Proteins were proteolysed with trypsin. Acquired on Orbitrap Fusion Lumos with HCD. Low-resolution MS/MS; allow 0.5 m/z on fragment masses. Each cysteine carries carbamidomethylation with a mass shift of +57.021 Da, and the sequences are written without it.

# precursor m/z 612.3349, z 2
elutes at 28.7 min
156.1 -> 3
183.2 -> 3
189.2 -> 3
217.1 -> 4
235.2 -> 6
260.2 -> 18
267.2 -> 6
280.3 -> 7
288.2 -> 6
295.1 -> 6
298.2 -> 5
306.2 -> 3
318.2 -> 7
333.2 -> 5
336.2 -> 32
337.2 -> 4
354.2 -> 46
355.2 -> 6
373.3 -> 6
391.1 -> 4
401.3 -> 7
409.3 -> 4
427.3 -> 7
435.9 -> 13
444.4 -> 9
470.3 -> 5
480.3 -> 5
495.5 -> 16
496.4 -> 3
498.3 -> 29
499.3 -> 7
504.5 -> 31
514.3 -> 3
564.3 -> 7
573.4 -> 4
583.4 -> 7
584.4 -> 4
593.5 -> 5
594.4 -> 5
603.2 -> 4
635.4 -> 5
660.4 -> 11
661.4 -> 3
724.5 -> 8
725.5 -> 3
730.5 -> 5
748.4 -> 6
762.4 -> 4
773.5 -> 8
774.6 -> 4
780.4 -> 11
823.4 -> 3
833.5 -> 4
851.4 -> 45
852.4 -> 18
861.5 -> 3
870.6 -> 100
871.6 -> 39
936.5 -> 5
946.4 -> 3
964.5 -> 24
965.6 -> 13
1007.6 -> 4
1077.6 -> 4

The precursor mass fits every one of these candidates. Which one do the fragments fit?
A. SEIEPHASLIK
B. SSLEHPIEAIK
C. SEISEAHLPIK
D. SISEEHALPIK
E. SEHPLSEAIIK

Result: E, SEHPLSEAIIK.

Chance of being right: 0.99
Assigned peaks: 189.2 (a2); 217.1 (b2); 260.2 (y2); 336.2 (b3-H2O); 354.2 (b3); 355.2 (b3 M+1); 373.3 (y3); 435.9 (y8^2+); 444.4 (y4); 495.5 (y9-H2O^2+); 504.5 (y9^2+); 564.3 (b5); 573.4 (y5); 660.4 (y6); 661.4 (y6 M+1); 762.4 (b7-H2O); 773.5 (y7); 774.6 (y7 M+1); 780.4 (b7); 823.4 (a8); 833.5 (b8-H2O); 851.4 (b8); 852.4 (b8 M+1); 870.6 (y8); 871.6 (y8 M+1); 936.5 (a9); 946.4 (b9-H2O); 964.5 (b9); 965.6 (b9 M+1); 1007.6 (y9); 1077.6 (b10)